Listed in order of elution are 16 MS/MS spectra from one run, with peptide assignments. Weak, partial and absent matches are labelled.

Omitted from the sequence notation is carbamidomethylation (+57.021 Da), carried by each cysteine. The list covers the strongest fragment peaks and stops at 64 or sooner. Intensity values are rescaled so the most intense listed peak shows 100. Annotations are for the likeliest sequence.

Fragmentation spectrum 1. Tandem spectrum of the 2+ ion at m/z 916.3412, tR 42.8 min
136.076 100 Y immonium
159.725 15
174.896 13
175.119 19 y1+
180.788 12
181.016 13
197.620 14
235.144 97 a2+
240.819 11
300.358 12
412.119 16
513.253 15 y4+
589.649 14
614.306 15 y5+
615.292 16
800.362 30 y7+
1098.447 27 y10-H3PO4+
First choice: YVDEENS(ph)DGETSNHR
Assignment confidence: 90%
Modifications: phosphorylation on S7; Chemical formula: C69H103N22O35P; Neutral mass: 1830.668 Da

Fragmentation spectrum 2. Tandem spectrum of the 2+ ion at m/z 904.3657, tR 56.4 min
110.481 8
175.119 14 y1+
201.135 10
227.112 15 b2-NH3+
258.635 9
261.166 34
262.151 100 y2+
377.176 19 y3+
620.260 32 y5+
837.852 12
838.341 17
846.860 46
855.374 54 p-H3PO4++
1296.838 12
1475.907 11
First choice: SRS(ph)RDDLYDQDDSR
Assignment confidence: 40%
Next best: S(ph)RSRDDLYDQDDSR (confidence 30%); SRSRDDLY(ph)DQDDSR (confidence 15%)
Neutral mass: 1806.717 Da

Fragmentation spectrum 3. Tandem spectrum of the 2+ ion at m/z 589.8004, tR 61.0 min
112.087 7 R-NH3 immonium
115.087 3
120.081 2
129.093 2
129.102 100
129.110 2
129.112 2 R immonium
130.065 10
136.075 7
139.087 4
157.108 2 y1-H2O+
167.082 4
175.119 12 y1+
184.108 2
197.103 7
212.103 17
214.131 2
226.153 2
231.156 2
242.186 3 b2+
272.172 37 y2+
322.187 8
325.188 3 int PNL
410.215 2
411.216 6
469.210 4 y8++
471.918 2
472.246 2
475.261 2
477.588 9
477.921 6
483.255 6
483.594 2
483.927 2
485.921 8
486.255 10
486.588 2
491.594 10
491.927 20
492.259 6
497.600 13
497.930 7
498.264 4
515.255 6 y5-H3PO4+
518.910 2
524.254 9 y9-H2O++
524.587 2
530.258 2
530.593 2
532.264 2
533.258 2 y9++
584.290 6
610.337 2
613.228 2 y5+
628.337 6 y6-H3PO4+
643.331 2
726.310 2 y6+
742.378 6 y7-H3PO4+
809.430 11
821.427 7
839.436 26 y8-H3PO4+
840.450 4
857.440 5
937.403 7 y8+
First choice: IKPNLSSS(ph)PR
Assignment confidence: 85%
Next best: IKPNLS(ph)SSPR (confidence 10%); IKPNLSS(ph)SPR (confidence 5%)
Modifications: phosphorylation on S8; Chemical formula: C47H84N15O18P; Neutral mass: 1177.586 Da

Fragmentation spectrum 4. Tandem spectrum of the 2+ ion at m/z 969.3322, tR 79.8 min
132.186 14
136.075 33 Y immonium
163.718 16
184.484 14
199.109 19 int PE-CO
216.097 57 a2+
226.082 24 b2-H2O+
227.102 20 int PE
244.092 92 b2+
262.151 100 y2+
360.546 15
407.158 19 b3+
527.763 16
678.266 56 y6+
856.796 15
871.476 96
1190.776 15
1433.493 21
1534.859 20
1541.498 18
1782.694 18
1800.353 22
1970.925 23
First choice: NEYPEEES(ph)SDGDEDSR
Assignment confidence: 55%
Next best: NEYPEEESS(ph)DGDEDSR (confidence 35%)
Neutral mass: 1936.650 Da

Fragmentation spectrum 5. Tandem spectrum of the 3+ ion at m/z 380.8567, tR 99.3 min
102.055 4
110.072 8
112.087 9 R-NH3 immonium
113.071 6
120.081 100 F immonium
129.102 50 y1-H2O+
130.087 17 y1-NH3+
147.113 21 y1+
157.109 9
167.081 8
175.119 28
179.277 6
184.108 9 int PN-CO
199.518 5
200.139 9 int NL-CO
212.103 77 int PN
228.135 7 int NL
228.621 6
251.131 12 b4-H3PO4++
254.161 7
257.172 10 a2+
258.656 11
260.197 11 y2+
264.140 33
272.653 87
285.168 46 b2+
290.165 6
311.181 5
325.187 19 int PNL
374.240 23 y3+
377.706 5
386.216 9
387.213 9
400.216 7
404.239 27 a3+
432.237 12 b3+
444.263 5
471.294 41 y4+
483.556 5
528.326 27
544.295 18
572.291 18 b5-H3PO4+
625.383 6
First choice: RQFS(ph)APNLK
Assignment confidence: 99%
Modifications: phosphorylation on S4; Chemical formula: C47H78N15O16P; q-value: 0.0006; Neutral mass: 1139.548 Da

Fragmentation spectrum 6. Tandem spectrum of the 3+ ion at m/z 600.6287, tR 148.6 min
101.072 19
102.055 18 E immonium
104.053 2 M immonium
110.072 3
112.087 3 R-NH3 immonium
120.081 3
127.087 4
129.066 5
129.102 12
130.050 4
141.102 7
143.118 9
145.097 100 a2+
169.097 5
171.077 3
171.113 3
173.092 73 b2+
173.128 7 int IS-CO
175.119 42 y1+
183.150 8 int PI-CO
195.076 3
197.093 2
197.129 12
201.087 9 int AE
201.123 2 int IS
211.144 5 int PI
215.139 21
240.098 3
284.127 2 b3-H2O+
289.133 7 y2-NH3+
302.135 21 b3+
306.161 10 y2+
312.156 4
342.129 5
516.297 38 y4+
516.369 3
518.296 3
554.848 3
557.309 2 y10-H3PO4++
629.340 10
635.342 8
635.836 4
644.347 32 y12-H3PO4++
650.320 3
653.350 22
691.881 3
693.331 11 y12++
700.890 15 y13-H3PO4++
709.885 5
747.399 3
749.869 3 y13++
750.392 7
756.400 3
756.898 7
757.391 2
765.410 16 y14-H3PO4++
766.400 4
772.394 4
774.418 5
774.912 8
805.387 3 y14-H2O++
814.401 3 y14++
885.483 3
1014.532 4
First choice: TAEISSTALRSS(ph)PIMR
Assignment confidence: 70%
Next best: TAEISSTALRS(ph)SPIMR (confidence 10%); other (confidence 20%)
Neutral mass: 1798.864 Da

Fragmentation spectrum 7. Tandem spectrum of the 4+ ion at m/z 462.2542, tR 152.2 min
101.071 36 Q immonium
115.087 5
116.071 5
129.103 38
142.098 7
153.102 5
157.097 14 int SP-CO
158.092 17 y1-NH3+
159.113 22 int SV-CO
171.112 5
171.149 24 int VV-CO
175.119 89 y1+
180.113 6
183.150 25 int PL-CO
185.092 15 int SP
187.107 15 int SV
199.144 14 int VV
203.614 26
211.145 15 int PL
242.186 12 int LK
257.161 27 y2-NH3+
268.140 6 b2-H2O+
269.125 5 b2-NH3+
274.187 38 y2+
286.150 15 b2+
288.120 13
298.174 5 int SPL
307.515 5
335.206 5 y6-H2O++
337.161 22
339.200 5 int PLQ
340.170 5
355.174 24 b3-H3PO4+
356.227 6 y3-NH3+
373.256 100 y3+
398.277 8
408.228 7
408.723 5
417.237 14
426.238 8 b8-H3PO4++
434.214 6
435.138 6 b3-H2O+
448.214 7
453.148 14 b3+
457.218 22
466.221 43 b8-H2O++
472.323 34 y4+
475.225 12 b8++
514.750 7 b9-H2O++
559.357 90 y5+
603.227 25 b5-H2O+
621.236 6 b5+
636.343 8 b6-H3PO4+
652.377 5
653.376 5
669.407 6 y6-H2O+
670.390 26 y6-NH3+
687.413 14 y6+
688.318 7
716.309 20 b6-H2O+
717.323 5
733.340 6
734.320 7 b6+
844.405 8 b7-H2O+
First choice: ERS(ph)PALKSPLQSVVVR
Assignment confidence: 99%
Modifications: phosphorylation on S3; Chemical formula: C77H137N24O26P; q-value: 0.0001; Neutral mass: 1844.988 Da

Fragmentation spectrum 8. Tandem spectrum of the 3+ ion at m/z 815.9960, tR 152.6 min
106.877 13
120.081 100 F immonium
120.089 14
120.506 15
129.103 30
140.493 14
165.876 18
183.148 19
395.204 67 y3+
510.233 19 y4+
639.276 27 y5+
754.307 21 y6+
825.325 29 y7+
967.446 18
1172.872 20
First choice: KVVDYSQFQES(ph)DDADEDYGR
Assignment confidence: 45%
Next best: KVVDYS(ph)QFQESDDADEDYGR (confidence 35%); other (confidence 20%)
Neutral mass: 2444.966 Da

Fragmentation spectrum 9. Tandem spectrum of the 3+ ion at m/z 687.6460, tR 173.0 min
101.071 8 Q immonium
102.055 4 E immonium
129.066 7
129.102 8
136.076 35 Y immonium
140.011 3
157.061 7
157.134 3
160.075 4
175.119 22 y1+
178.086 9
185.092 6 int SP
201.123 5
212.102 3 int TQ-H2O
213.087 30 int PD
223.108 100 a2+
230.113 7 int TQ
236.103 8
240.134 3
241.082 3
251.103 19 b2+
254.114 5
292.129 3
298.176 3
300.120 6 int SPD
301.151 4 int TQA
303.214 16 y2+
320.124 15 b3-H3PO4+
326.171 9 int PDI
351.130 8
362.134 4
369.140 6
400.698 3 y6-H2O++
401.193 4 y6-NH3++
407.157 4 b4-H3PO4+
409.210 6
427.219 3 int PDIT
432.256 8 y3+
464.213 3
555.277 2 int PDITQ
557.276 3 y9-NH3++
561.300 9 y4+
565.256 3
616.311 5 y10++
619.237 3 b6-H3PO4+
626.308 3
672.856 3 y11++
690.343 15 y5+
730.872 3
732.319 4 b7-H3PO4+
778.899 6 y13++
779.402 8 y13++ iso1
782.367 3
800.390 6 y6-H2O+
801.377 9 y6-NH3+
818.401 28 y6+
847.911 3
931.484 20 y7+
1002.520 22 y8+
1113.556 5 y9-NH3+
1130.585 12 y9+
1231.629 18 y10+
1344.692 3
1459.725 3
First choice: SYS(ph)SPDITQAIQEEEKR
Assignment confidence: 55%
Next best: SYSS(ph)PDITQAIQEEEKR (confidence 45%)
Neutral mass: 2059.916 Da

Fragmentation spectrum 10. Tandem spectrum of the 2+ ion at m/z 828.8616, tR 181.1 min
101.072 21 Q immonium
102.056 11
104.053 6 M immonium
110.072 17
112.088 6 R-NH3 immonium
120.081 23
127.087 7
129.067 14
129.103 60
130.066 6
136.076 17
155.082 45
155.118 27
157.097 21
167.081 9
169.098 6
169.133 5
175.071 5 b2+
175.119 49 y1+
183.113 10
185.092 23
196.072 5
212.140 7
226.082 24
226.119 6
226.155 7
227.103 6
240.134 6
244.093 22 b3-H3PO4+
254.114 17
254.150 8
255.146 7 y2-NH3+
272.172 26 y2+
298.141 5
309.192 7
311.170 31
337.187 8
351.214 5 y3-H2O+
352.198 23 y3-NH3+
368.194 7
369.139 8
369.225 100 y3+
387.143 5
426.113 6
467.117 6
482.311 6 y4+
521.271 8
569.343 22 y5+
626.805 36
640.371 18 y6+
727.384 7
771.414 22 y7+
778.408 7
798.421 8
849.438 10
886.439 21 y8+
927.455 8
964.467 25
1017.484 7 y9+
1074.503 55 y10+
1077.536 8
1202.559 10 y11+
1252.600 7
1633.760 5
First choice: SSS(ph)LQGMDMASLPPR
Assignment confidence: 90%
Modifications: phosphorylation on S3; Chemical formula: C64H110N19O26PS2; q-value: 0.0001; Neutral mass: 1655.709 Da

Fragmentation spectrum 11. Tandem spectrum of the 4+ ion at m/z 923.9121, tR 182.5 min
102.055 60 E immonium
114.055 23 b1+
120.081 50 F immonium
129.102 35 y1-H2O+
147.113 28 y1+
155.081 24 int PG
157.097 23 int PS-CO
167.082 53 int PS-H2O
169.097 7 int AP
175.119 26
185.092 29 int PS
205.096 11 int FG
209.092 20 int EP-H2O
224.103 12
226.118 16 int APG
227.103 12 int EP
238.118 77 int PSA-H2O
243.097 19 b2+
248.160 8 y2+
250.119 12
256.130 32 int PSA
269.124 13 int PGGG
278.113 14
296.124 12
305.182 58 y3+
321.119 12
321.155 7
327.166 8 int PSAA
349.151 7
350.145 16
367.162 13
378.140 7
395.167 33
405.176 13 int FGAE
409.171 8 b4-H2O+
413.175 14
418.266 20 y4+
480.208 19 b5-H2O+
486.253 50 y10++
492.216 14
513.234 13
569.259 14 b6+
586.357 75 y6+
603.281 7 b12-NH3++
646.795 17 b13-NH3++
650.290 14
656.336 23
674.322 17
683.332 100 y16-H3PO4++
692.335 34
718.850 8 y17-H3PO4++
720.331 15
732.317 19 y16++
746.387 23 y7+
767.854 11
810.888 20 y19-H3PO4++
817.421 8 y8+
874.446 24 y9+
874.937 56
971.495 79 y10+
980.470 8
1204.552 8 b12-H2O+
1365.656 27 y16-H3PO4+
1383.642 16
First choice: (ac)-AEPSAATQSHSISSSSFGAEPSAPGGGGS(ph)PGACPALGTK
Assignment confidence: 90%
Modifications: acetylation on the N-terminus and phosphorylation on S29; Chemical formula: C150H235N44O61PS; Neutral mass: 3691.619 Da

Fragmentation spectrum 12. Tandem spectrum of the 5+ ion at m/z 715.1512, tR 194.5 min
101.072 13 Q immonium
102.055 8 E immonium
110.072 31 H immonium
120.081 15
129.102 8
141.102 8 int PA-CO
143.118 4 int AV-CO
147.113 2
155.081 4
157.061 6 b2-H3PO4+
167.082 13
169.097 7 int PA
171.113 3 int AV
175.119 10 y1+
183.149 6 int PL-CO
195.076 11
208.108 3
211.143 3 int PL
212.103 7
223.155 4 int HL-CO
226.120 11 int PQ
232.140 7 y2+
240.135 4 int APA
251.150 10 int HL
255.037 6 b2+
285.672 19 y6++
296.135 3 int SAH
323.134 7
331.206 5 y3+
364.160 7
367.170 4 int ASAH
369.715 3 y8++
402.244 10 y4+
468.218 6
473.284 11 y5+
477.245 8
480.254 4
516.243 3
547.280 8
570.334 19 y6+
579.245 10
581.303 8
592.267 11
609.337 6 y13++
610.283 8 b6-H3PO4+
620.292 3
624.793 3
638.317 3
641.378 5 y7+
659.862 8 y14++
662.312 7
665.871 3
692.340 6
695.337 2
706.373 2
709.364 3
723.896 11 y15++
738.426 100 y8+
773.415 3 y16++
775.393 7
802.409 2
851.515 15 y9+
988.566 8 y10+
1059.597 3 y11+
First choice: SS(ph)PQLDPLRKS(ph)PTMEQAVQTASAHLPAPAAVGR
Assignment confidence: 60%
Next best: S(ph)SPQLDPLRKS(ph)PTMEQAVQTASAHLPAPAAVGR (confidence 25%); SS(ph)PQLDPLRKSPT(ph)MEQAVQTASAHLPAPAAVGR (confidence 10%)
Neutral mass: 3570.720 Da

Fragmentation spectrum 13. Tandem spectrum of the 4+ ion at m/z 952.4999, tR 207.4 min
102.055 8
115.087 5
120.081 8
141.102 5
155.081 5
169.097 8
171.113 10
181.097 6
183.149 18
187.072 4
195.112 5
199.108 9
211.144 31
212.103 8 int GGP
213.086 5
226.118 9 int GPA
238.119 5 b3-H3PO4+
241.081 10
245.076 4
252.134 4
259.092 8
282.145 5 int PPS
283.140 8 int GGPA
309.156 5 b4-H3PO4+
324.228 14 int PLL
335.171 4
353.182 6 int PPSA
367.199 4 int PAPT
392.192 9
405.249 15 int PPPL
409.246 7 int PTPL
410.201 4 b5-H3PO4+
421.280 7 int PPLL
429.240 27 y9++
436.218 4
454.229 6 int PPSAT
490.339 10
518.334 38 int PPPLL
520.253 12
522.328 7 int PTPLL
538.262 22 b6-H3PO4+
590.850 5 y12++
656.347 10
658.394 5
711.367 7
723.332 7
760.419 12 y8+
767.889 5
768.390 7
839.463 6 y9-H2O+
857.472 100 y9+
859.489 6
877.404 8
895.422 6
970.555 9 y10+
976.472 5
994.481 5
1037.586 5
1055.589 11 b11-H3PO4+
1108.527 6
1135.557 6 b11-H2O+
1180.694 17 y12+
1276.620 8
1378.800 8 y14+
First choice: AS(ph)PATQPPPLLPPSATGPDATVGGPAPTPLLPPSATASVK
Assignment confidence: 80%
Next best: ASPAT(ph)QPPPLLPPSATGPDATVGGPAPTPLLPPSATASVK (confidence 5%)
Neutral mass: 3805.970 Da

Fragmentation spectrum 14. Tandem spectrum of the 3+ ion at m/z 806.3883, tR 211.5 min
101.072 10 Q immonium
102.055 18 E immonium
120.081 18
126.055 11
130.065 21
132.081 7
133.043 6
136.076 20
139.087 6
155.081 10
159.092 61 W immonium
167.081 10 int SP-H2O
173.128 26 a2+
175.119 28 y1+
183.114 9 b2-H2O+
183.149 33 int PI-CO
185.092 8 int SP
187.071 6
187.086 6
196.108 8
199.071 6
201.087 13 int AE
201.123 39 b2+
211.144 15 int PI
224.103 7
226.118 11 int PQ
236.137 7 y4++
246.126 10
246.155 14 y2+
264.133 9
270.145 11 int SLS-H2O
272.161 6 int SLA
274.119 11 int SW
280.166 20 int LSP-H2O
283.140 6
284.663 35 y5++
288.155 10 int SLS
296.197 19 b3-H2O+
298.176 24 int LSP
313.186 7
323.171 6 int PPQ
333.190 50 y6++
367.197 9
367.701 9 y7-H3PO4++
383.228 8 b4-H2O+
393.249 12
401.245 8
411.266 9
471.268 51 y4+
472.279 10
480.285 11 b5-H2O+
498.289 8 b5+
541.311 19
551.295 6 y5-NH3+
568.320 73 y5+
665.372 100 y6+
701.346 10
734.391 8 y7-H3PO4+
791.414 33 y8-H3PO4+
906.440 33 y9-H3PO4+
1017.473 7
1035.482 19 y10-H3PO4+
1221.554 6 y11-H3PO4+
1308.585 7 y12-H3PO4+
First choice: LSLSPISLAESWEDGS(ph)PPPQAR
Assignment confidence: 99%
Modifications: phosphorylation on S16; Chemical formula: C103H162N27O38P; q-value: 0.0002; Neutral mass: 2416.143 Da

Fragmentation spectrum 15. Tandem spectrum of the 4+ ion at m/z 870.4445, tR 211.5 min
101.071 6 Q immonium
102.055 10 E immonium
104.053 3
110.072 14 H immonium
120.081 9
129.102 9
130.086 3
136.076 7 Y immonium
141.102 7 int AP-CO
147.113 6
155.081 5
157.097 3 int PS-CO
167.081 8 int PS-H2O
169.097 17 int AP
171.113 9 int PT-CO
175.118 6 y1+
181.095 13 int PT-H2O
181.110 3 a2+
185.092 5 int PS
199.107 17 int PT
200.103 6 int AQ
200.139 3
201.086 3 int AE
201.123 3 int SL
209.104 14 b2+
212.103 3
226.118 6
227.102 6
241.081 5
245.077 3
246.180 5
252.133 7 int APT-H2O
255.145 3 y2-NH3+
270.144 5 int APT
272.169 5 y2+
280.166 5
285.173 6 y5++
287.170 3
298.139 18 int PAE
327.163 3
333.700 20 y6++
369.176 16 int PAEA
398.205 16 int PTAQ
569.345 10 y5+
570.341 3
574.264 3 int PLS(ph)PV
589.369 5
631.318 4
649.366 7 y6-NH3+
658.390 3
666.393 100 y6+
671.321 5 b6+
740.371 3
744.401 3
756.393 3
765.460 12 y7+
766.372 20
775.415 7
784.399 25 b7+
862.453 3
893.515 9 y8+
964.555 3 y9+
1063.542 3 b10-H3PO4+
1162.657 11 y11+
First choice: HAPTYTIPLS(ph)PVLS(ph)PTLPAEAPTAQVPPSLPR
Assignment confidence: 70%
Next best: HAPTYTIPLS(ph)PVLSPT(ph)LPAEAPTAQVPPSLPR (confidence 10%); HAPTYTIPLSPVLS(ph)PT(ph)LPAEAPTAQVPPSLPR (confidence 5%)
Neutral mass: 3477.749 Da

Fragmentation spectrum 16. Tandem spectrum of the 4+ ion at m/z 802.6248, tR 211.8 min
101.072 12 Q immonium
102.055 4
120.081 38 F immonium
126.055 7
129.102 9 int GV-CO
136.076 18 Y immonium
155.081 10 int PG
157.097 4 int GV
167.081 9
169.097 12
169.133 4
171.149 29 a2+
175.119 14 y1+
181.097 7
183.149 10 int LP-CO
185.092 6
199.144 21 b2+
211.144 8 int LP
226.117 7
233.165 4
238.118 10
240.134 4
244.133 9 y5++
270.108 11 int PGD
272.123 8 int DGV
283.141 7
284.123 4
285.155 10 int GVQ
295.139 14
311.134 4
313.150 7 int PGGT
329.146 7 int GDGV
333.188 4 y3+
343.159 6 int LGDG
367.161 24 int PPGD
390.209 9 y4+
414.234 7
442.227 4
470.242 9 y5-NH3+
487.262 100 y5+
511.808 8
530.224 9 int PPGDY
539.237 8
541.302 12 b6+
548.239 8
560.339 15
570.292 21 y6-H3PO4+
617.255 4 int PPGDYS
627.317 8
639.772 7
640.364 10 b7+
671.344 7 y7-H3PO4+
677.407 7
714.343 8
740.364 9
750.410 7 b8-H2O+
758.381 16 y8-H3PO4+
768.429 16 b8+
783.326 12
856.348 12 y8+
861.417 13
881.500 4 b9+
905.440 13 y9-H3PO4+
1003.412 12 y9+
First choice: VVLGDGVQLPPGDYSTT(ph)PGGTLFSTT(ph)PGGTR
Assignment confidence: 45%
Next best: VVLGDGVQLPPGDYS(ph)TTPGGTLFSTT(ph)PGGTR (confidence 15%); VVLGDGVQLPPGDYST(ph)TPGGTLFSTT(ph)PGGTR (confidence 15%); other (confidence 25%)
Neutral mass: 3206.470 Da

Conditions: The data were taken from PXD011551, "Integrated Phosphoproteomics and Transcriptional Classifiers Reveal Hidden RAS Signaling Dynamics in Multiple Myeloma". Organism of origin: Homo sapiens. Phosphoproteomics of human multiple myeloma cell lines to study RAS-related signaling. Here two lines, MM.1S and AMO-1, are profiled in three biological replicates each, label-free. Experimental condition: health: multiple myeloma; strain: MM.1S; extract: phosphopeptide enrichment (Fe3+-IMAC). The digesting enzyme was trypsin. Tandem mass spectra were obtained on Q Exactive Plus by means of HCD fragmentation.